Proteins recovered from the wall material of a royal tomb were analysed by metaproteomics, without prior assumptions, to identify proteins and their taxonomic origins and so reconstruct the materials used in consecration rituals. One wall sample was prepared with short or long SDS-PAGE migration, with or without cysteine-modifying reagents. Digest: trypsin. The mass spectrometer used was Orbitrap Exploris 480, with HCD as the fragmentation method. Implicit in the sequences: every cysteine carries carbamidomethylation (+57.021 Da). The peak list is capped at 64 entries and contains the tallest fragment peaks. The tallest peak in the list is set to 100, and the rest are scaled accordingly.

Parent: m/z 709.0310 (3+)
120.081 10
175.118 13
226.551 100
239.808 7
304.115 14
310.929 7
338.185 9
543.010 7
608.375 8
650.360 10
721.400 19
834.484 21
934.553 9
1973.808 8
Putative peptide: TSDIAGDGTTTATVLAQAIYR - good
Calculated monoisotopic mass: 2124.0699 Da
Share of listed intensity explained: 36%
Precursor neutral mass: 2124.071 Da
Stretches of unproven order: T1-D3, I4-V14, Q17-I19
Peaks accounted for:
ion	m/z
y1	175.118
b3	304.115
y2	338.185
y5	650.360
y6	721.400
y7	834.484